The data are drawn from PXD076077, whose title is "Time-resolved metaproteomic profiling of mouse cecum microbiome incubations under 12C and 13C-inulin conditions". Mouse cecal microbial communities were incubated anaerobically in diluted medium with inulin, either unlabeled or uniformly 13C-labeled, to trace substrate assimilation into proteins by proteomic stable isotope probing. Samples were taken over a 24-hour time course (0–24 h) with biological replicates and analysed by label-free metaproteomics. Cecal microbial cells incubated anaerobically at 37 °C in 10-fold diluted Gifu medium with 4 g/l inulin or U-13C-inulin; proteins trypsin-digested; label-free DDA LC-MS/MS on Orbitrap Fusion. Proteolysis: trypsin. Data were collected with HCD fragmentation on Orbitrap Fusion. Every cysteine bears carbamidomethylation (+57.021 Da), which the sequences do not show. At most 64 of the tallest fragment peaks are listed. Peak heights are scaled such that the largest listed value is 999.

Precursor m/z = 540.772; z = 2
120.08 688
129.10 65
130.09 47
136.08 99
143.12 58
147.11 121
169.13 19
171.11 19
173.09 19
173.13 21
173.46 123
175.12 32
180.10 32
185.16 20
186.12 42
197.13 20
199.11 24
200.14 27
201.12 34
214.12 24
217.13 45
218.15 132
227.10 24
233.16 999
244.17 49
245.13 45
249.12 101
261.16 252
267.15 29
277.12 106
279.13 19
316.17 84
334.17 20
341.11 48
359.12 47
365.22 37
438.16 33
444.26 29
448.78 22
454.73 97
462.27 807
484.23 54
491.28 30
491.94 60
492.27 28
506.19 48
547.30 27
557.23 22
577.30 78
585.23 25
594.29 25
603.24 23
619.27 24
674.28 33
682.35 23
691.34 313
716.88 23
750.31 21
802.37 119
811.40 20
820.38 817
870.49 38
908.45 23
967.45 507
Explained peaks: 120.08 (F immonium) | 129.10 (y(1)-H2O) | 130.09 (y(1)-NH3) | 147.11 (y(1)) | 200.14 (y(2)-H2O) | 201.12 (y(2)-NH3) | 217.13 (internal PF-CO) | 218.15 (y(2)) | 233.16 (a(2)) | 245.13 (internal PF) | 249.12 (internal FE-CO) | 261.16 (b(2)) | 277.12 (internal FE) | 316.17 (internal PFA) | 341.11 (internal END-H2O) | 359.12 (internal END) | 365.22 (y(3)) | 444.26 (y(4)-H2O) | 462.27 (y(4)) | 484.23 (y(8)^2+) | 506.19 (internal FEND) | 577.30 (y(5)) | 619.27 (b(5)) | 691.34 (y(6)) | 802.37 (y(7)-H2O) | 820.38 (y(7)) | 967.45 (y(8))
Peptide call: IFENDPFAK - 0.99
Molecular formula: C51H73N11O15
Monoisotopic mass: 1079.5288 Da
Cleavages seen: 8 of 8
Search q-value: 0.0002
Observed mass: 1079.529 Da